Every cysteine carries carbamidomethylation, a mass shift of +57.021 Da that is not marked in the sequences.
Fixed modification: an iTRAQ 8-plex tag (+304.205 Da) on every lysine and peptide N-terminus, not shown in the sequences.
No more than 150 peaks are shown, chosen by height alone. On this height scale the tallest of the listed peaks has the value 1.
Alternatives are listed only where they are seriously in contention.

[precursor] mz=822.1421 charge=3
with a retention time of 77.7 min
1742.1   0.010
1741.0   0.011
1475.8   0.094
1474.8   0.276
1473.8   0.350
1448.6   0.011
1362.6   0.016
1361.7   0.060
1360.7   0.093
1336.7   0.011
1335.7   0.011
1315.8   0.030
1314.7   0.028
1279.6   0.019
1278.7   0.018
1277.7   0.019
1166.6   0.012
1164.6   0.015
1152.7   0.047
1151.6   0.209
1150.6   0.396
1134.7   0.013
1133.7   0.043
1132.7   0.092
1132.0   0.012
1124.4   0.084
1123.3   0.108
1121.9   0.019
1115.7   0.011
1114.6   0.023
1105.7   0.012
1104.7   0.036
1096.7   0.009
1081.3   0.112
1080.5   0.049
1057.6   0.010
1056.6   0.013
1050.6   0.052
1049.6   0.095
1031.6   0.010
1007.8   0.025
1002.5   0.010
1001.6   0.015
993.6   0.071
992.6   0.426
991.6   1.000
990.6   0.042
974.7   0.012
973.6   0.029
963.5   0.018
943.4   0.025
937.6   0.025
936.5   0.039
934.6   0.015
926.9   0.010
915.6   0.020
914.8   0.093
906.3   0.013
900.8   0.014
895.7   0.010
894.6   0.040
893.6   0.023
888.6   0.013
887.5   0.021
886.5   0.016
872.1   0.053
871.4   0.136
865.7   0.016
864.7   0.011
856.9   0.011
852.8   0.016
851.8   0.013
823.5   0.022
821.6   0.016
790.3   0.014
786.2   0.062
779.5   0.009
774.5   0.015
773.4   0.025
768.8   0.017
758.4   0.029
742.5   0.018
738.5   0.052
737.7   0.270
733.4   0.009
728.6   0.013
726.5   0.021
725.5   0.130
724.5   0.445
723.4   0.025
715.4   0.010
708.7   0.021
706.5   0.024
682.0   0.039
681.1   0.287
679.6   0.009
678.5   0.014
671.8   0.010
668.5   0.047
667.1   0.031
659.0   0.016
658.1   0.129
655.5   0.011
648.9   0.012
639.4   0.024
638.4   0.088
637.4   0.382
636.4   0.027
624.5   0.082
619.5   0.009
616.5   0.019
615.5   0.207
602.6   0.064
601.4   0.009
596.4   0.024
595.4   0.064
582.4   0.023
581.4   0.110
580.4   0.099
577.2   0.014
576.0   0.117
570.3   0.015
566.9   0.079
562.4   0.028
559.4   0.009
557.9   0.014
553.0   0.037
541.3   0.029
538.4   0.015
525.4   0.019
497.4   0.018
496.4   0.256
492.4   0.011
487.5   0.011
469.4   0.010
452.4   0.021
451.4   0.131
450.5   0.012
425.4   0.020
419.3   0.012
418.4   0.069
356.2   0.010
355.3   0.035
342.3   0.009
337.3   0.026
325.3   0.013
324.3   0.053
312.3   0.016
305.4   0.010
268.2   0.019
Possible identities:
1. IYPEEITPLLPAVSGEK	very high
Modifications: only the fixed ones
Elemental formula: C100[13C]14H186N24[15N]2O33
Theoretical neutral mass: 2463.4086 Da
Error: -1.7 ppm
Matched intensity: 72%
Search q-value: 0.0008
Neutral mass: 2463.404 Da
Stretches of unproven order: P3-E5, A12-V13
Peak labels: b1 (418.4) | b1 iso1 (419.3) | y1 (451.4) | y1 iso1 (452.4) | y7^2+ (496.4) | y8^2+ (553.0) | y2-H2O (562.4) | b7^2+ (576.0) | y2 (580.4) | b2 (581.4) | b2 iso1 (582.4) | b8-H2O^2+ (615.5) | b8^2+ (624.5) | y3 (637.4) | y3 iso1 (638.4) | y10^2+ (658.1) | b9^2+ (681.1) | y4-H2O (706.5) | y11^2+ (708.7) | y4 (724.5) | y4 iso1 (725.5) | b10^2+ (737.7) | b13^2+ (871.4) | y6 (894.6) | y6 iso1 (895.7) | b14^2+ (914.8) | b5 (936.5) | b5 iso1 (937.6) | y7-H2O (973.6) | y7-H2O iso1 (974.7) | y7 (991.6) | y7 iso1 (992.6) | b16^2+ (1007.8) | b6 (1049.6) | b6 iso1 (1050.6) | y8 (1104.7) | y8 iso1 (1105.7) | b7-H2O (1132.7) | b7-H2O iso1 (1133.7) | b7 (1150.6) | b7 iso1 (1151.6) | y10 (1314.7) | b9 (1360.7) | b9 iso1 (1361.7) | b10 (1473.8) | b10 iso1 (1474.8)

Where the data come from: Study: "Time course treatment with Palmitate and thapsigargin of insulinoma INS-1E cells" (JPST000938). This sample is of Rattus rattus origin. Conditions of this sample: material: INS-1E insulinoma cells; strain: INS-1E. The peptides come from proteins digested with trypsin. Acquired on LTQ Orbitrap Velos with CID. MS2 resolution: low (0.5 m/z tolerance).